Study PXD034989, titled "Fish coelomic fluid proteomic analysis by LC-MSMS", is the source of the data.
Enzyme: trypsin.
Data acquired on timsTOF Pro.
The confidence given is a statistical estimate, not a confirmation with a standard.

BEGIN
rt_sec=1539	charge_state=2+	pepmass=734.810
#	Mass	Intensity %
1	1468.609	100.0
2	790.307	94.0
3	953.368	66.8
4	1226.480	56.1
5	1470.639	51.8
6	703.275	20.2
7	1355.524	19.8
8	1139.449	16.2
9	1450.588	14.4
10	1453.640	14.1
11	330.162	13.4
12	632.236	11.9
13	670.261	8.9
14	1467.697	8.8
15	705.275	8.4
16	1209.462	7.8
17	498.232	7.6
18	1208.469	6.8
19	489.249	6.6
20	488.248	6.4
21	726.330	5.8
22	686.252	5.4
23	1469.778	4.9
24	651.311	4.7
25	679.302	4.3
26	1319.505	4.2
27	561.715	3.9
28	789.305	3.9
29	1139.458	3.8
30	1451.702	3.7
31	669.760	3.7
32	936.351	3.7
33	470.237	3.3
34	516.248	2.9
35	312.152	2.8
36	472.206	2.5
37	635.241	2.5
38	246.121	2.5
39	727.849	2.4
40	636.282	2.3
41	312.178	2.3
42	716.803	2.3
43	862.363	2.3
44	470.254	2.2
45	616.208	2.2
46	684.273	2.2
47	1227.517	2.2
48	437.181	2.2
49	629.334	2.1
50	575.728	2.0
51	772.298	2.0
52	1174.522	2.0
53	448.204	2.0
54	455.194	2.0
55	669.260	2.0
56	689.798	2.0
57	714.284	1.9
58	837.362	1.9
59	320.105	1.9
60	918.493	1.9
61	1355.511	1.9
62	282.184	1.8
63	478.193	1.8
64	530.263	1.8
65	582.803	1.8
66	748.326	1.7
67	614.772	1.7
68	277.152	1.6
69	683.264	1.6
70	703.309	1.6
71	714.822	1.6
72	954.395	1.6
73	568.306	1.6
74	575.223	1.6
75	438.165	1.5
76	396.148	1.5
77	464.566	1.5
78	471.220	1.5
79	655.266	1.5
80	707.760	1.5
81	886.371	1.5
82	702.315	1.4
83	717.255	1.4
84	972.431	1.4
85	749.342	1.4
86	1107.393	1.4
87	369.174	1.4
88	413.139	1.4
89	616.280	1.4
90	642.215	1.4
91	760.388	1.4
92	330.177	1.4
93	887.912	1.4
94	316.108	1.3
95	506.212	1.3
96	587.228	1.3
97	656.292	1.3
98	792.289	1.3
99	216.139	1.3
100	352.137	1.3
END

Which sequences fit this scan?
IESWYSAC(+57.02)C(+57.02)HR
ID confidence: near certain
Lower-ranked matches: none

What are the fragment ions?
312.152: b3-H2O; 312.178: y2; 330.162: b3; 352.137: y5^2+; 437.181: internal SWY; 472.206: y3; 488.248: a4; 498.232: b4-H2O; 516.248: b4; 561.715: y8-NH3^2+; 632.236: y4; 651.311: a5; 669.260: y10-H2O^2+; 669.760: y10-NH3^2+; 679.302: b5; 686.252: y5-NH3; 703.275: y5; 748.326: b6-H2O; 772.298: y6-H2O; 790.307: y6; 936.351: y7-NH3; 953.368: y7; 1139.449: y8; 1208.469: y9-H2O; 1209.462: y9-NH3; 1226.480: y9; 1355.524: y10; 1468.609: parent

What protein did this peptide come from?
Extracellular matrix protein 1b (A0A8C7LMD5, Oncorhynchus mykiss), residues 185 to 195; number of other genes with the same peptide: 3.

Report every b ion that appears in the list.
b3, b4 and b5.